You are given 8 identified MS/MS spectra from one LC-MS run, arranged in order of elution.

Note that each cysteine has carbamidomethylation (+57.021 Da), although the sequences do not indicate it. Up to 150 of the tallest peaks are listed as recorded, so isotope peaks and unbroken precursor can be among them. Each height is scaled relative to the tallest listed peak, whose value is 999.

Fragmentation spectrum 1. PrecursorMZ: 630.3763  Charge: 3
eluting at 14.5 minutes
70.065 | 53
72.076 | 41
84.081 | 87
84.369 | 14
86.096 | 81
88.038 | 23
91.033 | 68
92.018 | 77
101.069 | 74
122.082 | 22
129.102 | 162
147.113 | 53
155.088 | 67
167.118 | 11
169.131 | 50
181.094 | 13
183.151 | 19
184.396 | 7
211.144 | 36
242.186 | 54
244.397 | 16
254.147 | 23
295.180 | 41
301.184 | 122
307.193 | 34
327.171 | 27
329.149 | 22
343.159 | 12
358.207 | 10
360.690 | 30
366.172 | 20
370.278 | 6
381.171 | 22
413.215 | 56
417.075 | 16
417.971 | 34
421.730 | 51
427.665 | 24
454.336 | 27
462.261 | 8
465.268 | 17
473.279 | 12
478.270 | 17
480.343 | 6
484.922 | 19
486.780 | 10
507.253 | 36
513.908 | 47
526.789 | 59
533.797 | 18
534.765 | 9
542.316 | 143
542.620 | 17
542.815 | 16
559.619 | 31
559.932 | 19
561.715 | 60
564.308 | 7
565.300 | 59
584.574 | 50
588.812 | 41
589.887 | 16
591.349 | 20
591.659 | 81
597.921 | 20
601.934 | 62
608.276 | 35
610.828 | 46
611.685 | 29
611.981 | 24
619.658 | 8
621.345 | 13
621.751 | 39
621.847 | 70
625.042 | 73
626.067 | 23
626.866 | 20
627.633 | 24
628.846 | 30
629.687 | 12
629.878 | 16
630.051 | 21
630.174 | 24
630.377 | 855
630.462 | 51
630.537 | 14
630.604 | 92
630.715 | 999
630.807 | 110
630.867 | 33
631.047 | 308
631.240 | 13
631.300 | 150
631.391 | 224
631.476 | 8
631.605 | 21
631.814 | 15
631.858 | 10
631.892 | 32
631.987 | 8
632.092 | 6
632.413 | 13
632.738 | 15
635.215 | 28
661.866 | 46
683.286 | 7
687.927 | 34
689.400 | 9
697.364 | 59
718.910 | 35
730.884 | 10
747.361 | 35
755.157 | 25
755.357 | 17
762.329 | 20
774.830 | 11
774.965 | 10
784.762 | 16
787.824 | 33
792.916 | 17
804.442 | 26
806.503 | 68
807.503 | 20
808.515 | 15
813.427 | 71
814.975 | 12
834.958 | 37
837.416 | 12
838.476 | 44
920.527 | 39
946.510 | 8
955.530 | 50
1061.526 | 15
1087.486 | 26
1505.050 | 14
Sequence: KLRNESNLKPVPIVGPK, probability 90%
Modifications: none
Formula: C85H149N25O23
Peaks accounted for: 70.065 is immonium P | 84.081 is immonium K-NH3 | 86.096 is immonium L/I | 129.102 is y1-H2O | 147.113 is y1 | 242.186 is b2 | 254.147 is int(VGP) | 301.184 is y3 | 413.215 is b7-NH3²⁺ | 421.730 is b7²⁺ | 478.270 is b8²⁺ | 533.797 is b9-NH3²⁺ | 542.316 is b9²⁺ | 542.815 is b9²⁺ iso1 | 630.377 is precursor³⁺ | 689.400 is y13²⁺ | 806.503 is y8 | 807.503 is y8 iso1 | 814.975 is b15-NH3²⁺ | 955.530 is b8

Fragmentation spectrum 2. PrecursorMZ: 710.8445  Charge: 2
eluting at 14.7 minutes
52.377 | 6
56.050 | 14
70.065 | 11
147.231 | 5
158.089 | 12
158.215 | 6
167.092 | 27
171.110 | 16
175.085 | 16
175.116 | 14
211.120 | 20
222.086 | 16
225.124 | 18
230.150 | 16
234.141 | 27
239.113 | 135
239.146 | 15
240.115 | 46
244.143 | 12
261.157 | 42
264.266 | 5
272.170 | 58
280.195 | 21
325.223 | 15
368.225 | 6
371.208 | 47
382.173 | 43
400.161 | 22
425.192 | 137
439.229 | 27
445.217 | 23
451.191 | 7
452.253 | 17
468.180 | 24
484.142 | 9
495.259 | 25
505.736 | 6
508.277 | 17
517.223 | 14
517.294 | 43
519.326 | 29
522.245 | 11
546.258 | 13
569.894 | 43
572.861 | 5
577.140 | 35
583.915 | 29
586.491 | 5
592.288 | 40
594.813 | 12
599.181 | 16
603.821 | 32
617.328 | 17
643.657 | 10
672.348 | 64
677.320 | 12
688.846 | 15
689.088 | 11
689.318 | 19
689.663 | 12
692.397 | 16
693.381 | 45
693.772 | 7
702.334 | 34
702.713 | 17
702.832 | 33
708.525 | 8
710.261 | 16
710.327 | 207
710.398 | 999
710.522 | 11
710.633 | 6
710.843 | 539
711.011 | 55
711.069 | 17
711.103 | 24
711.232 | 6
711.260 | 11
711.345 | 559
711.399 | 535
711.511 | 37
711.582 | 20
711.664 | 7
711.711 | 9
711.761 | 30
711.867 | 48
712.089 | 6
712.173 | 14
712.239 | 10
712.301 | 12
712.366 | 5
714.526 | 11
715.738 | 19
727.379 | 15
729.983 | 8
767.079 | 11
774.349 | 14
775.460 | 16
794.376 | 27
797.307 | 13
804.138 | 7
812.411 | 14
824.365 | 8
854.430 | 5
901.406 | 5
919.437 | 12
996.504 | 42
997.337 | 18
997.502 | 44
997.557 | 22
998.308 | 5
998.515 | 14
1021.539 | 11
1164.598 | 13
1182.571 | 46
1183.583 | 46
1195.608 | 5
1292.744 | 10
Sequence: THWPSNTIYSSK, probability 99%
Modifications: none
Formula: C64H93N17O20
Peaks accounted for: 70.065 is immonium P | 211.120 is a2 | 234.141 is y2 | 239.113 is b2 | 240.115 is b2 iso1 | 425.192 is b3 | 522.245 is b4 | 702.334 is precursor-NH3²⁺ | 702.832 is precursor-NH3²⁺ iso1 | 710.843 is precursor²⁺ | 812.411 is y7 | 824.365 is b7 | 919.437 is b8-H2O | 996.504 is y9 | 997.502 is y9 iso1 | 1182.571 is y10 | 1183.583 is y10 iso1

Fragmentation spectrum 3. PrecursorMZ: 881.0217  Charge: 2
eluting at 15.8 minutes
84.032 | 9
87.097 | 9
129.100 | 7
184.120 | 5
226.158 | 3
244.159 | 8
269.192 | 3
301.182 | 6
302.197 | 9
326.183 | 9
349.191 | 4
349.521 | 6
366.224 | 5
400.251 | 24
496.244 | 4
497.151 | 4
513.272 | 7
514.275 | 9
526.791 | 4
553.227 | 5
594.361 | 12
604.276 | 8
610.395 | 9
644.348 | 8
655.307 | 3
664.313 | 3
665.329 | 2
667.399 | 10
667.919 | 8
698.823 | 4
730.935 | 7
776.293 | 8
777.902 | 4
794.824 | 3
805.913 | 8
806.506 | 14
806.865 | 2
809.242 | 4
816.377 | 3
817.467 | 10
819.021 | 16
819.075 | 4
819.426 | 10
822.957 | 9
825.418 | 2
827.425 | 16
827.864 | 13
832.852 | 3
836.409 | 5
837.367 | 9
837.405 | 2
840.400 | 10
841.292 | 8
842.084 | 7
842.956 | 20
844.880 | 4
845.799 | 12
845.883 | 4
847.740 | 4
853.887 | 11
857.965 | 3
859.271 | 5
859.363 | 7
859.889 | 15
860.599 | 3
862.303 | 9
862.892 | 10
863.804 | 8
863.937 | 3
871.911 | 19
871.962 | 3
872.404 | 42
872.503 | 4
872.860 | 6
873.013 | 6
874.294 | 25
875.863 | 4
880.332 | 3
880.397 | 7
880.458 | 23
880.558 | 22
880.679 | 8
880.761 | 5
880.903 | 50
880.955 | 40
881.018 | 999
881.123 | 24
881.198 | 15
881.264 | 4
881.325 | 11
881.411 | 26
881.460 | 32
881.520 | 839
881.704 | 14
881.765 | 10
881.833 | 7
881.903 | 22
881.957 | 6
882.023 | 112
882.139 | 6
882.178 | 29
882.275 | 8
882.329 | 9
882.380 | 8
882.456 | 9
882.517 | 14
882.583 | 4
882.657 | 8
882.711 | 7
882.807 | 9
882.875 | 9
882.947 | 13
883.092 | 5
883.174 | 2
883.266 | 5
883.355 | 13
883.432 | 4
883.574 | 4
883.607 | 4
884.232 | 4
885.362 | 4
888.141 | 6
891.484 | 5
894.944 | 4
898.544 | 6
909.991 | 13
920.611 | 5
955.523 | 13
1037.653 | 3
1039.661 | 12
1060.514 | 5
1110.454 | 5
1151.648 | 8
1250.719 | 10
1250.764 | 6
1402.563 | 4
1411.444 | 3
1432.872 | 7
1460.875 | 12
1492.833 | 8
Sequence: LRNESNLKPVPIVGPK, probability 90%
Modifications: none
Formula: C79H137N23O22
Peaks accounted for: 129.100 is y1-H2O | 244.159 is y2 | 301.182 is y3 | 366.224 is b3-H2O | 400.251 is y4 | 496.244 is b4-NH3 | 513.272 is b4 | 526.791 is b9²⁺ | 610.395 is y6 | 730.935 is b13²⁺ | 806.506 is y8 | 827.425 is b7 | 872.503 is precursor-NH3²⁺ | 881.018 is precursor²⁺ | 955.523 is b8 | 1151.648 is b10 | 1460.875 is b13

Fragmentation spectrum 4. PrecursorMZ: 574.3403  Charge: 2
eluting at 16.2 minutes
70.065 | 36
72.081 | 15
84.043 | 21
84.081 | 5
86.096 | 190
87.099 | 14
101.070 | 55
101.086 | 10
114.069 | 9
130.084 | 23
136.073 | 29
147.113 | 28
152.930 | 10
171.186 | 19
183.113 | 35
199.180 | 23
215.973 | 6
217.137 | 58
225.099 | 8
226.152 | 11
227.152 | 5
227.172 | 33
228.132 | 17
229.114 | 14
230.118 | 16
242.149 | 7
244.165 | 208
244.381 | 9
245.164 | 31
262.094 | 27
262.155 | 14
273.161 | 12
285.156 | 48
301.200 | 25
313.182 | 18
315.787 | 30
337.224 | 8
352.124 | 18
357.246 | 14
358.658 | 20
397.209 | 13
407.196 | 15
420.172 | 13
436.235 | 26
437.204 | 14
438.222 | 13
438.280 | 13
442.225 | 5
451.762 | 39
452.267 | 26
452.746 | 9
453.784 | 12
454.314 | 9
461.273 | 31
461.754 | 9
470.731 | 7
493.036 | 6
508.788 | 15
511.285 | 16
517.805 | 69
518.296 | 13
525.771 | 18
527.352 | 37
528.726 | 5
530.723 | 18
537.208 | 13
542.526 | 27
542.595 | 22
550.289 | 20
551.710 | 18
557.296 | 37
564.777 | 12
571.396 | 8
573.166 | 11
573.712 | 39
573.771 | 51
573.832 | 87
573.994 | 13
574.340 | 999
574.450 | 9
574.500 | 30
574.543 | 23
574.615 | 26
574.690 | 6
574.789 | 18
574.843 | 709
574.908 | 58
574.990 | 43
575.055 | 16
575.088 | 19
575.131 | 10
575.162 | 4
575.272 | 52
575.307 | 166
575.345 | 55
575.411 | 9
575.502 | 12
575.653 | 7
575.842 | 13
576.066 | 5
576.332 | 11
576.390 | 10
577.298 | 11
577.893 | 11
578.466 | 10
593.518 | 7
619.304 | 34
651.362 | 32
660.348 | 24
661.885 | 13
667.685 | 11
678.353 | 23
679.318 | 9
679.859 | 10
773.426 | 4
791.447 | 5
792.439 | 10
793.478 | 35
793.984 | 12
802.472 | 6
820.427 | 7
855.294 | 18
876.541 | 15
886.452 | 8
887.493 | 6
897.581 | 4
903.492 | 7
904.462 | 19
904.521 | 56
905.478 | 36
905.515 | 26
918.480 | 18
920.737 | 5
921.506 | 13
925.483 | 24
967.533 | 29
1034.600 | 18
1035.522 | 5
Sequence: ILQHEGLLPK, probability 90%
Modifications: none
Formula: C53H90N14O14
Peaks accounted for: 70.065 is immonium P | 84.043 is immonium E-H2O | 84.081 is immonium K-NH3 | 86.096 is immonium L/I | 87.099 is immonium L/I iso1 | 101.070 is immonium Q | 130.084 is y1-NH3 | 147.113 is y1 | 199.180 is a2 | 226.152 is y2-H2O | 227.172 is b2 | 244.165 is y2 | 337.224 is b3-H2O | 357.246 is y3 | 452.746 is y8-NH3²⁺ | 508.788 is y9-H2O²⁺ | 517.805 is y9²⁺ | 527.352 is y5 | 574.340 is precursor²⁺ | 660.348 is b6-H2O | 678.353 is b6 | 773.426 is b7-H2O | 791.447 is b7 | 887.493 is b8-NH3 | 903.492 is y8-H2O | 904.521 is b8 | 921.506 is y8 | 1034.600 is y9

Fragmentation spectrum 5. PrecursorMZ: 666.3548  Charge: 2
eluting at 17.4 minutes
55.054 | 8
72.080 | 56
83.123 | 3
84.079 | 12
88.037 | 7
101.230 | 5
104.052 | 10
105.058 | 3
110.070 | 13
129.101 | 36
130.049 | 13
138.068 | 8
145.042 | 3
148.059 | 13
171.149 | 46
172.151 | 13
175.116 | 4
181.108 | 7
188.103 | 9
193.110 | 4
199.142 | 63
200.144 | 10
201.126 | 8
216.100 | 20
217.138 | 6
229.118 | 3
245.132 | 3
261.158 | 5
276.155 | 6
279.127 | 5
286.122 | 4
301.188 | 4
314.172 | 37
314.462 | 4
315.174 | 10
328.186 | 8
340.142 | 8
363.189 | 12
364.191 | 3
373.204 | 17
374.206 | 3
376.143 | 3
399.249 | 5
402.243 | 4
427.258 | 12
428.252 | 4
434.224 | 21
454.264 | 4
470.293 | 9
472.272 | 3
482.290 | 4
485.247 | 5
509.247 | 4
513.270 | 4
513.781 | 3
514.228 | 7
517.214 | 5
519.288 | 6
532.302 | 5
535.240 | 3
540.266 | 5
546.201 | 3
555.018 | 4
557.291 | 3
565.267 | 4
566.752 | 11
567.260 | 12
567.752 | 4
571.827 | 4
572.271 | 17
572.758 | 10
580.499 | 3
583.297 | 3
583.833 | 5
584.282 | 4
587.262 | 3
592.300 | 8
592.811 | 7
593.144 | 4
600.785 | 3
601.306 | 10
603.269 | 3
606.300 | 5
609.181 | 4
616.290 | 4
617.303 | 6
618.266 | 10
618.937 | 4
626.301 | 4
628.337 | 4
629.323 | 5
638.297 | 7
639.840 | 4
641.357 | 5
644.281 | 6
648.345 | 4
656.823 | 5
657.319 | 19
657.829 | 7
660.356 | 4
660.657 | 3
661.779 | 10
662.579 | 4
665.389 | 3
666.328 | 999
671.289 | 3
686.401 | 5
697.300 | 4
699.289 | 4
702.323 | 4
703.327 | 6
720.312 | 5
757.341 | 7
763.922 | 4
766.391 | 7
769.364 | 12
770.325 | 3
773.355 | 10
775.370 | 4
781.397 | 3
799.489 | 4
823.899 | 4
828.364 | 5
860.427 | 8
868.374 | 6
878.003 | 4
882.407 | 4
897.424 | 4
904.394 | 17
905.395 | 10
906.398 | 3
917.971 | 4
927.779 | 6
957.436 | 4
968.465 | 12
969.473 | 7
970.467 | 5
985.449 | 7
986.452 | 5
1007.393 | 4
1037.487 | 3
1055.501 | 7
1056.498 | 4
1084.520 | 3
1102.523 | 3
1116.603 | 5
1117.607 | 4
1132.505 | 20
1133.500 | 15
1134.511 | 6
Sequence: NTSTELTIVPEK, probability 90%
Modifications: none
Formula: C57H98N14O22
Peaks accounted for: 72.080 is immonium V | 84.079 is immonium K-NH3 | 129.101 is y1-H2O | 188.103 is a2 | 276.155 is y2 | 373.204 is y3 | 374.206 is y3 iso1 | 454.264 is y4-H2O | 472.272 is y4 | 686.401 is y6 | 799.489 is y7 | 860.427 is b8 | 1116.603 is y10 | 1117.607 is y10 iso1
Looks chimeric with: VVDLMAHMASKE (2+), giving 148.059 is y1 | 199.142 is b2 | 629.323 is b6 | 773.355 is y7 | 897.424 is b8 | 904.394 is y8 | 968.465 is b9 | 1132.505 is y10

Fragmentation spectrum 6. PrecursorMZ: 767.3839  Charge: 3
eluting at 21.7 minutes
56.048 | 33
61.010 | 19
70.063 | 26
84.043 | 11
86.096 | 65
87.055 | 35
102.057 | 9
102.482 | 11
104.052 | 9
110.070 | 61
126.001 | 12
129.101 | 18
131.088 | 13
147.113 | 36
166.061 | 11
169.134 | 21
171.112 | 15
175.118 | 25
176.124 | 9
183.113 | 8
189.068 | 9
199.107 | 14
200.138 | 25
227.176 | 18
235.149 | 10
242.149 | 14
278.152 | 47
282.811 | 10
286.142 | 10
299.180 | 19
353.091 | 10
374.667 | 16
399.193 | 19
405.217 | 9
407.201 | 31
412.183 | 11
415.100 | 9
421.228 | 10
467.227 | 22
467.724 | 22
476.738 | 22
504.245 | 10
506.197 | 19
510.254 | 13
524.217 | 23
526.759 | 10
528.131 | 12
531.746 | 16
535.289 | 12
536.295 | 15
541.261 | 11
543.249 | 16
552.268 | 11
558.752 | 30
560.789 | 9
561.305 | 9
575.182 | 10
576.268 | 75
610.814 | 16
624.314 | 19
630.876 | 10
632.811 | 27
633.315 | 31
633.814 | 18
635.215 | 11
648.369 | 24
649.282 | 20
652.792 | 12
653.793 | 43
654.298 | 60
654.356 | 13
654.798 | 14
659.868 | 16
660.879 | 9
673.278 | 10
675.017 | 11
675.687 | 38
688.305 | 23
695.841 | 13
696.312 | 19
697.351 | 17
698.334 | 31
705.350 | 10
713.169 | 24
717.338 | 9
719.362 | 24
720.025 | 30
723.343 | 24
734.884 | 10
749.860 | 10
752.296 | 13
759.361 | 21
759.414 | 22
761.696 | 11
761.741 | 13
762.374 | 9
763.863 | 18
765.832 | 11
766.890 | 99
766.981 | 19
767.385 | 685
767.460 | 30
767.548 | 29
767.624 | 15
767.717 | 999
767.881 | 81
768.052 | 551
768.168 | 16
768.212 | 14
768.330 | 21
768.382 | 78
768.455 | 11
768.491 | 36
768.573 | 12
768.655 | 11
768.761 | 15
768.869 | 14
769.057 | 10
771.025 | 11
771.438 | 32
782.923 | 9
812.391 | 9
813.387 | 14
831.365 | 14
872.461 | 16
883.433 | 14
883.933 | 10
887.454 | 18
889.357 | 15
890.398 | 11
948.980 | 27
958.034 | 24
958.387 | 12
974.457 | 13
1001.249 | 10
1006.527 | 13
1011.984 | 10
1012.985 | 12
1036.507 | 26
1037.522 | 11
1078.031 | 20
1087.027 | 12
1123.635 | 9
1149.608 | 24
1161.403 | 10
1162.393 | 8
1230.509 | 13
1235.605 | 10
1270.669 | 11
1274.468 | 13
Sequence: SGNQHKAEVEAIMEQLKEMK, probability 99%
Modifications: none
Formula: C96H162N28O33S2
Peaks accounted for: 84.043 is immonium E-H2O | 86.096 is immonium L/I | 87.055 is immonium N | 104.052 is immonium M | 110.070 is immonium H | 129.101 is y1-H2O | 147.113 is y1 | 278.152 is y2 | 407.201 is y3 | 467.227 is b9-H2O²⁺ | 506.197 is b5-H2O | 510.254 is y8-NH3²⁺ | 524.217 is b5 | 531.746 is b10-H2O²⁺ | 535.289 is y4 | 576.268 is b11²⁺ | 610.814 is y10²⁺ | 624.314 is b12-NH3²⁺ | 632.811 is b12²⁺ | 633.315 is b12²⁺ iso1 | 633.814 is b12²⁺ iso2 | 648.369 is y5 | 698.334 is b13²⁺ | 705.350 is b7-H2O | 719.362 is y18³⁺ | 723.343 is b7 | 759.414 is y6-NH3 | 761.696 is precursor-NH3³⁺ | 883.433 is b16²⁺ | 883.933 is b16²⁺ iso1 | 887.454 is y7-H2O | 948.980 is y16-NH3²⁺ | 1011.984 is b18²⁺ | 1012.985 is y17-NH3²⁺ | 1036.507 is y8 | 1149.608 is y9

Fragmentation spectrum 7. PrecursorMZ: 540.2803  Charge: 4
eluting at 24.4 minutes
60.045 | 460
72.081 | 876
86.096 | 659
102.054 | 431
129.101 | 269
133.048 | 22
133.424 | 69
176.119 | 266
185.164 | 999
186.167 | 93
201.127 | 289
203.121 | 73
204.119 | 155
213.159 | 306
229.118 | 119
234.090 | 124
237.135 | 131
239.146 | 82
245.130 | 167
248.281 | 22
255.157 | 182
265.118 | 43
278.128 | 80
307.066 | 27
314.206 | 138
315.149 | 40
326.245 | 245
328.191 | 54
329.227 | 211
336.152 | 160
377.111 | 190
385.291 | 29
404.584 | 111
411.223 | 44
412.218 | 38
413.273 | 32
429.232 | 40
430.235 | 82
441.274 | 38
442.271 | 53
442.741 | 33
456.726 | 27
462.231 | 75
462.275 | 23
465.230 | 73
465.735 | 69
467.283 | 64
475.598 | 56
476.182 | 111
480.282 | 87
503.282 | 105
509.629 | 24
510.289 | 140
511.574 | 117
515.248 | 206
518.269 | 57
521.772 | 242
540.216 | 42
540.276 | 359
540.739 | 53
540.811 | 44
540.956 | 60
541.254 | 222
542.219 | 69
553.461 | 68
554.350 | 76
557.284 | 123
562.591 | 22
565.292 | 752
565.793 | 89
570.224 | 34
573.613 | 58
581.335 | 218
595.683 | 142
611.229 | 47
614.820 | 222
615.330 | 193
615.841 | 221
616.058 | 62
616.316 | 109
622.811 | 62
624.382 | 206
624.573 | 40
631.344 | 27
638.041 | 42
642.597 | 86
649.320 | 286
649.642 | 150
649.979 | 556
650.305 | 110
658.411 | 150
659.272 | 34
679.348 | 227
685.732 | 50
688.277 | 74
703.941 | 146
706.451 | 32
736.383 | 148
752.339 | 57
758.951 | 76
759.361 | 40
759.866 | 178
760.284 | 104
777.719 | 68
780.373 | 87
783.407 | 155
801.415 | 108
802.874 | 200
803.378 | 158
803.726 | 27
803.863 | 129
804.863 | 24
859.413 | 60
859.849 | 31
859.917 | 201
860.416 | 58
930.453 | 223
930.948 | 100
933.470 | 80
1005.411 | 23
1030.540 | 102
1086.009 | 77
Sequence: LVLDLSCEVSLLKSECHR, probability 99%
Modifications: only the fixed ones
Formula: C91H156N26O30S2
Peaks accounted for: 60.045 is immonium S | 72.081 is immonium V | 86.096 is immonium L/I | 102.054 is immonium E | 185.164 is a2 | 186.167 is a2 iso1 | 213.159 is b2 | 314.206 is int(SLL) | 326.245 is b3 | 377.111 is int(SCE) | 413.273 is a4 | 429.232 is int(LDLS) | 441.274 is b4 | 456.726 is y7-NH3²⁺ | 465.230 is y7²⁺ | 465.735 is y7²⁺ iso1 | 521.772 is y8²⁺ | 540.276 is precursor⁴⁺ | 554.350 is b5 | 565.292 is y9²⁺ | 565.793 is y9²⁺ iso1 | 614.820 is y10²⁺ | 649.320 is y16³⁺ | 679.348 is y11²⁺ | 688.277 is y5 | 759.361 is y12²⁺ | 783.407 is b7-H2O | 801.415 is b7 | 802.874 is y13²⁺ | 803.378 is y13²⁺ iso1 | 859.413 is y14²⁺ | 930.453 is b8

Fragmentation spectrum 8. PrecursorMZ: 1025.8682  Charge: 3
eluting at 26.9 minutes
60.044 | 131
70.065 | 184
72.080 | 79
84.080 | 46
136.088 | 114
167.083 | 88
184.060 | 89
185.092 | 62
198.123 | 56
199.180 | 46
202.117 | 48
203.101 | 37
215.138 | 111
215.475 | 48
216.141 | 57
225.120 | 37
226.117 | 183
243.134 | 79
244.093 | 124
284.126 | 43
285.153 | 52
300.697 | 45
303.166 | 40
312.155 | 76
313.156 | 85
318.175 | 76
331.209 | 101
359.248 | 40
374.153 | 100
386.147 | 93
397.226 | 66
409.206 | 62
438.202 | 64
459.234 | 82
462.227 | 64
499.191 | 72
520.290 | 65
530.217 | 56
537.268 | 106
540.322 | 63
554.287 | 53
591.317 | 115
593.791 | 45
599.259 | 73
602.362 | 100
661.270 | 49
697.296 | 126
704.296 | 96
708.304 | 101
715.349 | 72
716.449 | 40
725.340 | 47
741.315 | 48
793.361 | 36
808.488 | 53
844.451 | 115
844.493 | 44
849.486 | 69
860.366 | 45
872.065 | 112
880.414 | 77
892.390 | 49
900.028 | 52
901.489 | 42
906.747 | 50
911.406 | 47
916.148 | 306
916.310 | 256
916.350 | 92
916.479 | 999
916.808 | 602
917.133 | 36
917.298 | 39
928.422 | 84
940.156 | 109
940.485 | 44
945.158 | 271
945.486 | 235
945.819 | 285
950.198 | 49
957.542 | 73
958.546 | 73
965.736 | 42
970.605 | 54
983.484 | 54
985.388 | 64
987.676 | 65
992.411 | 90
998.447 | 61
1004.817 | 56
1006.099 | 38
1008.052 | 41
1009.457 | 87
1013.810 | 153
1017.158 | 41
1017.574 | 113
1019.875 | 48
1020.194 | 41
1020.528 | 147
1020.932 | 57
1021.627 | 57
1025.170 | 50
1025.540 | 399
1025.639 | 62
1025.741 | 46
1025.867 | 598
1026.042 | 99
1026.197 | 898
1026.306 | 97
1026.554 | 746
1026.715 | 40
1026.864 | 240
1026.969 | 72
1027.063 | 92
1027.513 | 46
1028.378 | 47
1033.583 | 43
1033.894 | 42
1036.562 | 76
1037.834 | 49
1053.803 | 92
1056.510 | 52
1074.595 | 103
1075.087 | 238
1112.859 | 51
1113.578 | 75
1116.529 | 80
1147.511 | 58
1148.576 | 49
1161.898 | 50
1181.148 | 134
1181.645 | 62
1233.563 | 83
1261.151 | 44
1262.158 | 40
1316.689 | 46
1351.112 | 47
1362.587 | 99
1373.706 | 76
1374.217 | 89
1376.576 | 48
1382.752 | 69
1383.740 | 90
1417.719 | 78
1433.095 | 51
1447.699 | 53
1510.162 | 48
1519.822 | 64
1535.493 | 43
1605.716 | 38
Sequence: ELSPQCNVSFLLSEDGSGKGAALITAVGVR, probability 90%
Modifications: only the fixed ones
Formula: C132H219N37O45S
Peaks accounted for: 60.044 is immonium S | 70.065 is immonium P | 72.080 is immonium V | 84.080 is immonium K-NH3 | 215.138 is a2 | 225.120 is b2-H2O | 243.134 is b2 | 312.155 is b3-H2O | 331.209 is y3 | 409.206 is b4-H2O | 537.268 is b5-H2O | 602.362 is y6 | 697.296 is b6-H2O | 844.451 is y18²⁺ | 911.406 is b8-NH3 | 916.148 is y27³⁺ | 928.422 is b8 | 945.158 is y28³⁺ | 945.486 is y28³⁺ iso1 | 945.819 is y28³⁺ iso2 | 957.542 is y20²⁺ | 970.605 is y10 | 1019.875 is precursor-H2O³⁺ | 1020.194 is precursor-NH3³⁺ | 1025.867 is precursor³⁺ | 1026.197 is precursor³⁺ iso1 | 1074.595 is y22²⁺ | 1075.087 is y22²⁺ iso1 | 1181.148 is y24²⁺ | 1181.645 is y24²⁺ iso1 | 1261.151 is y25²⁺ | 1316.689 is y26-NH3²⁺ | 1373.706 is y27²⁺ | 1374.217 is y27²⁺ iso1

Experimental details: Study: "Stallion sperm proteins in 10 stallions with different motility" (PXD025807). Organism of origin: Equus caballus. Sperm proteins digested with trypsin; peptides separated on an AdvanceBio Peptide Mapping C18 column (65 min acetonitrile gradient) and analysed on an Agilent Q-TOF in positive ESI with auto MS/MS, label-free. Sample details: material: spermatozoa; method: reversed-phase UHPLC, positive ESI, Q-TOF, auto MS/MS, label-free. The digestion used trypsin. Ions fragmented via CID.